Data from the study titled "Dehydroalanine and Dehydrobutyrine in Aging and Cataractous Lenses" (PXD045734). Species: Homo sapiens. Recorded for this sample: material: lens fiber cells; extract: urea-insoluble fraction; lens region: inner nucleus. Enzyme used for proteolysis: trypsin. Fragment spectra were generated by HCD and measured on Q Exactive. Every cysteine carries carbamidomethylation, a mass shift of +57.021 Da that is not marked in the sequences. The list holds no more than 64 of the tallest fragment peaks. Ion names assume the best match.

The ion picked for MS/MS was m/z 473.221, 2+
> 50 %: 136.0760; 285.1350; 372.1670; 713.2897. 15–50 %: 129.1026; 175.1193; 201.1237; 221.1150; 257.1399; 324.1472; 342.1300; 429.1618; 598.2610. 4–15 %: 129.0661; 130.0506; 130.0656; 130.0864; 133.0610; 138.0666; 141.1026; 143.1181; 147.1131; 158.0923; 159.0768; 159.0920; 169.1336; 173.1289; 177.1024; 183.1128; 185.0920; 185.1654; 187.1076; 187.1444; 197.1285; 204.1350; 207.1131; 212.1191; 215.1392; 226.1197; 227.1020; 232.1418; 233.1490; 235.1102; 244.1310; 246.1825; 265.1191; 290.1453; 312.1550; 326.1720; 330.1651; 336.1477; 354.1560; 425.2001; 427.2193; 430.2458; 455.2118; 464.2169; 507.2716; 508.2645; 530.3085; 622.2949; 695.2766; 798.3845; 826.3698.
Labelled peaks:
233.1490 → y2+ +LT
285.1350 → b2+ +HF
372.1670 → b3+ +S
235.1102 → b4++ +P
598.2610 → b5+ +E
713.2897 → b6+ +D
826.3698 → b7+ +L
215.1392 → y2-H2O+
330.1651 → y3-H2O+
354.1560 → b3-H2O+
695.2766 → b6-H2O+
257.1399 → a2+
464.2169 → prec-H2O++
185.0920 → int SP
227.1020 → int PE
342.1300 → int PED
429.1618 → int SPED
455.2118 → int PEDL
Candidates:
  HFSPEDLT (confidence 98%)
Mods: none
Molecular formula: C42H60N10O15
Share of listed intensity explained: 48%
Taxon: Homo sapiens
Neutral mass: 944.427 Da
Termini: one end was not made by the enzyme